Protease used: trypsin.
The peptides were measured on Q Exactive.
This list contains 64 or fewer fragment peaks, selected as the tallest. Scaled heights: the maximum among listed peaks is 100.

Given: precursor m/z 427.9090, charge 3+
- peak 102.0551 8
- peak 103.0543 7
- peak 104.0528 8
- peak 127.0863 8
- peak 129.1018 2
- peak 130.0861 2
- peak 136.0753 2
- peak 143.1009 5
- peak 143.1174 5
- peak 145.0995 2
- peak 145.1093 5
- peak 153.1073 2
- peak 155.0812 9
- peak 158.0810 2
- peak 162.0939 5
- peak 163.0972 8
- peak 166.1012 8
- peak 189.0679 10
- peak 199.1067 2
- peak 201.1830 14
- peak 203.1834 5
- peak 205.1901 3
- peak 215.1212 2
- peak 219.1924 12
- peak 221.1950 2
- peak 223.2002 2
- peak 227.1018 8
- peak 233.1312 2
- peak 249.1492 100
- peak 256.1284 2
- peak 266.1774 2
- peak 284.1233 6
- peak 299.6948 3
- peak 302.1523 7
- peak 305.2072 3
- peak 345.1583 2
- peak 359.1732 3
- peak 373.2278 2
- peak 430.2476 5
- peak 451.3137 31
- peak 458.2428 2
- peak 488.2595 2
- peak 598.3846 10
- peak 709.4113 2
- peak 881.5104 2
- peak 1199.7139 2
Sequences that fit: {"MGIVGPEFK[+304.2054]": "very high, 99%"}
Modified residues: an iTRAQ 8-plex tag on K9; Elemental formula: C52[13C]7H96N13[15N]O15S; Calculated mass: 1280.7105 Da; Precursor mass error: -4.2 ppm; Backbone bonds with an ion: 6 of 8; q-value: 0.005; Order not shown by the fragments: M1-G2, P6-E7
Annotation:
- imm. E, 102.0551
- imm. M, 104.0528
- b2, 189.0679
- internal GPE, 284.1233
- y2++, 299.6948
- b3, 302.1523
- a5, 430.2476
- y1, 451.3137
- b5, 458.2428
- y2, 598.3846
- y3-H2O, 709.4113
- y5, 881.5104